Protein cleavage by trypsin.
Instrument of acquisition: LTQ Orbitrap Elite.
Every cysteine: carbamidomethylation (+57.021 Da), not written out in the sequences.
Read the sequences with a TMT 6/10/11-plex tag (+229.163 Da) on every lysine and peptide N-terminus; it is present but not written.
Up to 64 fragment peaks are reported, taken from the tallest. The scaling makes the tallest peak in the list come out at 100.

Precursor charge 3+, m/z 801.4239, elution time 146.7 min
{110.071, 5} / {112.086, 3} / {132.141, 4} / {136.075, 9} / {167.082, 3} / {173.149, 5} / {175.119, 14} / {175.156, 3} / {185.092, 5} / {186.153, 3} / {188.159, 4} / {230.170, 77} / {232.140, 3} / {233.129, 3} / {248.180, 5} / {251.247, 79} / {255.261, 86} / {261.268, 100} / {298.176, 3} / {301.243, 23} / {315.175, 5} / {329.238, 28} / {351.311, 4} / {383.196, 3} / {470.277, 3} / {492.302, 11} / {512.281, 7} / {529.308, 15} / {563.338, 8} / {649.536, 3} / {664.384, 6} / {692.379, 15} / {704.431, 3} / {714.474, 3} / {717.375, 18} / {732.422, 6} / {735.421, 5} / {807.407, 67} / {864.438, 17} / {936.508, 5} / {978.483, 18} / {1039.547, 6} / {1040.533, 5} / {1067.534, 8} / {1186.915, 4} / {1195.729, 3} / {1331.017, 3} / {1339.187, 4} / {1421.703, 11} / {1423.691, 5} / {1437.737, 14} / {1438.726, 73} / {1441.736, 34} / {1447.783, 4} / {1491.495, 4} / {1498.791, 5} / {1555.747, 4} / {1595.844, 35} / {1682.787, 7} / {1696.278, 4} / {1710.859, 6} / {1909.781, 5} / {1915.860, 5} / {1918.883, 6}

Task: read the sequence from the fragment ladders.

A precursor at m/z 801.4239 with charge 3+ means a neutral mass of 2401.250 Da.

From a start of water plus a proton (19.018), the y ions read from the C-terminal end:
y1 175.119: +156.101 = R
y2 232.140: +57.021 = G
y? 529.308: +297.168 = residues not identified by this step
y? 717.375: +188.067 = a gap that may be G + M, or S + T (this step gives no order)
y? 864.438: +147.063 = F
y? 978.483: +114.045 = N
y? 1498.791: +520.308 = a gap that may be K(+229.16) + Y (this step gives no order)
y? 1595.844: +97.053 = P
Gap from the last y ion to MH+: 806.41 = residues not identified by this step

b ions: N-terminus first, starting mass one proton (1.007):
b1 329.238: +328.231 = V with the terminal +229.16
b2 492.302: +163.064 = Y
b3 563.338: +71.036 = A
b4 692.379: +129.041 = E
b5 807.407: +115.028 = D
b7 1067.534: +260.127 = a gap that may be L/I + M(+15.99), or P + Y (this step gives no order)

Given the precursor mass, the b ion at 1067.534 and the y ion at 1498.791 break bonds that are 163.06 apart: Y
Given the precursor mass, the b ion at 1067.534 and the y ion at 978.483 break bonds that are 357.25 apart: K(+229.16)

So far the sequence reads VYAEDPYKNF[188.067][297.168]GR, with masses in place of the unread parts.

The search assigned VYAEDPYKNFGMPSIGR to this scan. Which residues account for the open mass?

188.067 Da is GM, whose residues add up to 188.062.
297.168 Da is PSI, whose residues add up to 297.169.
Its calculated mass is 2401.251 Da, and the precursor gives 2401.250.

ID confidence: firm, 99%
Identified fragments: [(112.086, "R-NH3 immonium"), (136.075, "Y immonium"), (175.119, "y1"), (230.170, "intact tag"), (232.140, "y2"), (298.176, "internal-PSI"), (301.243, "a1"), (329.238, "b1"), (492.302, "b2"), (512.281, "y5-NH3"), (529.308, "y5"), (563.338, "b3"), (664.384, "a4"), (692.379, "b4"), (717.375, "y7"), (732.422, "internal-PYKN"), (807.407, "b5"), (864.438, "y8"), (936.508, "internal-PYKNFG"), (978.483, "y9"), (1067.534, "b7"), (1498.791, "y11"), (1595.844, "y12")]